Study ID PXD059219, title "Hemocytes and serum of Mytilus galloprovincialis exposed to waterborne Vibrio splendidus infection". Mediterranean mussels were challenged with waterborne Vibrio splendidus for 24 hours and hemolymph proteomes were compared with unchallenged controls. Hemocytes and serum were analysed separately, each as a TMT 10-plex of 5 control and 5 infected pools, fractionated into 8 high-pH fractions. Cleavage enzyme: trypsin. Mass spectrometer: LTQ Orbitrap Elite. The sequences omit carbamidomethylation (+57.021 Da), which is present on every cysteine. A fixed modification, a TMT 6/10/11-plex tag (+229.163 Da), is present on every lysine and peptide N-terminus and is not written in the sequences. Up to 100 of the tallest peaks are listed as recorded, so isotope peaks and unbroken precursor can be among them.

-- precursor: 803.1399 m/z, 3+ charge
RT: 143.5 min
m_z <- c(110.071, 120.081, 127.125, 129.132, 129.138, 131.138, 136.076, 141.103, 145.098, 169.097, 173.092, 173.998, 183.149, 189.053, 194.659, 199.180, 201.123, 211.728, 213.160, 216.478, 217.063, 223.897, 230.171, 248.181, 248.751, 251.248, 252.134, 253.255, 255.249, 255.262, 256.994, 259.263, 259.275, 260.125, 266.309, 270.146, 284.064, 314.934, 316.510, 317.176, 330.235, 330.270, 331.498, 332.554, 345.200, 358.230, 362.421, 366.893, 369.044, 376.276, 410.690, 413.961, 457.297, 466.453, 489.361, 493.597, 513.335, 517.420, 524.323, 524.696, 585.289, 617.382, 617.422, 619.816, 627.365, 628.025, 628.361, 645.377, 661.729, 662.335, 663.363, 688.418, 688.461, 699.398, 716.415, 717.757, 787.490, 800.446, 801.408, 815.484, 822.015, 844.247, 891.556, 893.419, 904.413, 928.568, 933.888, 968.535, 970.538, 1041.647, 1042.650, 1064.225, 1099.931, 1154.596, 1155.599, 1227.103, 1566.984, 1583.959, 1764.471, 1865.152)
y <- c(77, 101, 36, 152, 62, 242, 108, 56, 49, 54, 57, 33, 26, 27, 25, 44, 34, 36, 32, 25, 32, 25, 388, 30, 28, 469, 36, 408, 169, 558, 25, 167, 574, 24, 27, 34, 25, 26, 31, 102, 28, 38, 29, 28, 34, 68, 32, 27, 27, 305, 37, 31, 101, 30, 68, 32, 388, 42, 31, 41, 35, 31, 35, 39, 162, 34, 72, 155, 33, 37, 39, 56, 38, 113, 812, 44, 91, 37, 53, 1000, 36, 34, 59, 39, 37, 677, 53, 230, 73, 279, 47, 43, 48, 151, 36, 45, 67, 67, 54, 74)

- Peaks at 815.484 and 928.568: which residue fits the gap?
  It works out to 113.084, which fits leucine or isoleucine (L/I) (residue mass 113.084).

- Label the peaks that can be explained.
  376.276: y1
513.335: y2
699.398: y4
800.446: y5
968.535: y7
1154.596: y9
358.230: b1
457.297: b2
645.377: b4
716.415: b5
815.484: b6
928.568: b7
1041.647: b8
627.365: b4-H2O
330.235: a1
617.382: a4
688.418: a5
787.490: a6
141.103: int PA-CO
145.098: int TA-CO
169.097: int PA
173.092: int TA
213.160: int VL
252.134: int PAT-H2O
260.125: int STA
270.146: int PAT
110.071: Imm-H
230.171: cleaved tag
127.125: reporter ion
129.132: reporter ion
129.138: reporter ion
131.138: reporter ion
1042.650: b8 M+1
1155.599: y9 M+1

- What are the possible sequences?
  QVSTAVLLIVGEPATADHK
Assignment confidence: 99%

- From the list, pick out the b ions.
  b1, b2, b4, b5, b6, b7 and b8.

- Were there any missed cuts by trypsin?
  No.

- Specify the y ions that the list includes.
  y1, y2, y4, y5, y7 and y9.